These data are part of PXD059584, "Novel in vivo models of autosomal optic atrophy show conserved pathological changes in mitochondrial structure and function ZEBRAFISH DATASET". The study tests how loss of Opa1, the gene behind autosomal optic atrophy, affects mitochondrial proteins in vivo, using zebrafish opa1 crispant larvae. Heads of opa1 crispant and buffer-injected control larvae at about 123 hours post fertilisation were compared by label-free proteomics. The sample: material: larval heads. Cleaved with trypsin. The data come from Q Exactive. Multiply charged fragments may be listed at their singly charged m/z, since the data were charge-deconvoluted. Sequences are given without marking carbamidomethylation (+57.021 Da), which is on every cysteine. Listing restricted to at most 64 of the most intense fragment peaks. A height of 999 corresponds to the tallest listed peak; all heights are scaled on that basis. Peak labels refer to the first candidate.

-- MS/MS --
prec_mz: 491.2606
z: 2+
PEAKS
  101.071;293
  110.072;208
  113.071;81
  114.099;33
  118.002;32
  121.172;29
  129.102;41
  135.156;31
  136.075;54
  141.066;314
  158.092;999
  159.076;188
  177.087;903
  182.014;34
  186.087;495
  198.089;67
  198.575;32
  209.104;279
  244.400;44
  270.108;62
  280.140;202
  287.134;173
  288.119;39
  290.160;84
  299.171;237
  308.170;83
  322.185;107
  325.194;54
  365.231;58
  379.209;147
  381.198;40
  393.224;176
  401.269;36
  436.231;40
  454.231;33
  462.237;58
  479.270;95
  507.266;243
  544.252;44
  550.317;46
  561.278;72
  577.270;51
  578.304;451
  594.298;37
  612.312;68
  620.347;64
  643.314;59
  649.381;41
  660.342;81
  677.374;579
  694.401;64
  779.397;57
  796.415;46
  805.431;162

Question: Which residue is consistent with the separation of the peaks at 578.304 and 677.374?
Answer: gap=99.070; residue=valine (V); residue mass=99.068

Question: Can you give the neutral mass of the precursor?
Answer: Evaluating 2 × (m/z − 1.00728) gives 980.507 Da.

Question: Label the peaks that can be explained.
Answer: 177.087 [y2 +SA] | 612.312 [y6] | 186.087 [b2 +NA] | 299.171 [b3 +L] | 507.266 [b5 +AH] | 578.304 [b6 +A] | 677.374 [b7 +V] | 805.431 [b8 +Q] | 159.076 [y2-H2O] | 287.134 [y3-H2O] | 288.119 [y3-NH3] | 594.298 [y6-H2O] | 779.397 [y8-NH3] | 561.278 [b6-NH3] | 660.342 [b7-NH3] | 158.092 [a2] | 479.270 [a5] | 649.381 [a7] | 209.104 [internal AH] | 280.140 [internal AHA] | 308.170 [internal HAV] | 322.185 [internal LAH] | 379.209 [internal AHAV] | 393.224 [internal ALAH] | 436.231 [internal HAVQ] | 101.071 [imm Q] | 110.072 [imm H]

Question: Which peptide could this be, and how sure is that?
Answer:
1. NALAHAVQSA [0.99]

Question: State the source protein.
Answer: Myosin-7 (LOC100329748, A0AC58ISS6), residues 1331 to 1340 (shared; other genes: 16).

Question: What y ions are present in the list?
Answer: y2 and y6.

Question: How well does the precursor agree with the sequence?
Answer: The calculated m/z equals 491.2592; accordingly, the error equals +2.8 ppm.